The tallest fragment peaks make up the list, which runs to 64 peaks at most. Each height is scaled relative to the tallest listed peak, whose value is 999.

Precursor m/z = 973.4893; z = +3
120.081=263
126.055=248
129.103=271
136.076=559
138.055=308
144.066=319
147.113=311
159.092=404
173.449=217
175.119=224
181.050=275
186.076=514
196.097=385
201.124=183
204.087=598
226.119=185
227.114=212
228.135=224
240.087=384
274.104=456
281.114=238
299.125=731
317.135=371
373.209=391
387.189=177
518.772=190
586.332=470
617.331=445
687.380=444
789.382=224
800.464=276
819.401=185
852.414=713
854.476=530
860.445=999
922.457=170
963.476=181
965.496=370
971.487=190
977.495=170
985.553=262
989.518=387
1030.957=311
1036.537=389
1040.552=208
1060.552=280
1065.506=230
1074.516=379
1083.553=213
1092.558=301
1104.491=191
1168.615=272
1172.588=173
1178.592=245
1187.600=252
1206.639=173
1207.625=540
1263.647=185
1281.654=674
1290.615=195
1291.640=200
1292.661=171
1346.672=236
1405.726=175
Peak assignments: 227.114 y2 +HA | 852.414 y8 | 965.496 y9 +I | 1036.537 y10 +A | 518.772 y10++ | 1206.639 y12 +GL | 854.476 b8 | 1040.552 b9 +W | 1168.615 b10 +Q | 977.495 b19++ | 1346.672 b26++ | 228.135 IGG internal | 120.081 imm. F | 159.092 imm. W
Likeliest peptide: TARPDLTVWQISGDGDGLAIGGNHFIHA [0.90]
Modified residues: none
Chemical formula: C129H196N38O40
Theoretical neutral mass: 2917.4471 Da
Error: -0.4 ppm
Matched intensity: 21%
Bonds covered: 8 of 27
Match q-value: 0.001
Specificity: one end was not made by the enzyme
Residues the ladder does not order: T1-V8, I11-D16, G17-L18, G21-I26, H27-A28

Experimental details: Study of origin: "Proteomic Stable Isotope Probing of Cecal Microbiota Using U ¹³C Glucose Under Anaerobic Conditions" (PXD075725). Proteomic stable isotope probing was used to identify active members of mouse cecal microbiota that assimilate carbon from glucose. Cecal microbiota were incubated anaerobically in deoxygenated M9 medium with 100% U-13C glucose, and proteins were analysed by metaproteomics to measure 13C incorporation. Sample details: organism: mouse cecal microbiota; treatment: 100% U-13C glucose labelling; medium: deoxygenated M9 medium with 0.3 g/L sodium thioglycolate; setting: anaerobic incubation. Cleavage enzyme: trypsin. Instrument used: Orbitrap Fusion Lumos. Fragmentation used: HCD.